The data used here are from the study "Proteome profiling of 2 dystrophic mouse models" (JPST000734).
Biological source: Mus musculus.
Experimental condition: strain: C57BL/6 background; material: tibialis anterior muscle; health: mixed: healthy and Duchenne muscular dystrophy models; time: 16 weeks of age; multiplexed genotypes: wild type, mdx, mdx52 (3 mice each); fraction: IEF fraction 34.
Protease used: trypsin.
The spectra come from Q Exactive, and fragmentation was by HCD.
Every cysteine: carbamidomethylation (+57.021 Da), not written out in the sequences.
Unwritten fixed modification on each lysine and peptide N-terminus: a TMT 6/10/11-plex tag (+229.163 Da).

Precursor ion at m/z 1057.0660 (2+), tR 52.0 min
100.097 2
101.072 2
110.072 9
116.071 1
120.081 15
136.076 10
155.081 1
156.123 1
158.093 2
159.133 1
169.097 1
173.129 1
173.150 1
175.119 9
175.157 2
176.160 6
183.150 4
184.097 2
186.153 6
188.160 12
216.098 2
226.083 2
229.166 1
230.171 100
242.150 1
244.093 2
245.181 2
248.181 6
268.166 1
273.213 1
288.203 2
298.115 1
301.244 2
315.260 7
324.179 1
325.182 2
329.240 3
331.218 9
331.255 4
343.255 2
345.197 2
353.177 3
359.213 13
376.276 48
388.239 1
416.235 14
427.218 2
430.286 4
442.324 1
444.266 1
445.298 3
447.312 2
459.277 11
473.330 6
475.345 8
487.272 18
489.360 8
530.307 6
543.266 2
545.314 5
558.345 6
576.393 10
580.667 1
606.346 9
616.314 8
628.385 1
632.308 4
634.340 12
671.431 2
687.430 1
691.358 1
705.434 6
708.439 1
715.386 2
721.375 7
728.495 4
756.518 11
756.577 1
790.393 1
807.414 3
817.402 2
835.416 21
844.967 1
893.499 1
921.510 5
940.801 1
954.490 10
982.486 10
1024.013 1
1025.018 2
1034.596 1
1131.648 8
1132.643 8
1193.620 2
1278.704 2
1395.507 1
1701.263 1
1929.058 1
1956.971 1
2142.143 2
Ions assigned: imm. F 120.081; tag ion 230.171; a1 331.218; b1 359.213; y1 376.276; a2 388.239; b2 416.235; internal PISE 427.218; a3 459.277; y2 475.345; b3 487.272; y3 576.393; a4 606.346; b4 634.340; y4-H2O 687.430; y4 705.434; b5 721.375; b6-H2O 817.402; b6 835.416; y6 921.510; a7 954.490; b7 982.486; y7 1034.596; y8 1131.648; y8 isotope 1132.643
Sequence: EGAFSNFPISEETVK
Conf.: confident
Modifications: only the fixed ones
Chemical formula: C90[13C]8H151N19[15N]2O30
Calculated monoisotopic mass: 2112.1145 Da
Precursor error: +1.4 ppm
Explained intensity: 61%
Bonds covered: 13 of 14
Protein match: Nucleolar RNA helicase 2 (Ddx21, Q9JIK5)
Organism: Mus musculus
Neutral mass: 2112.117 Da
Residues the ladder does not order: S10-E11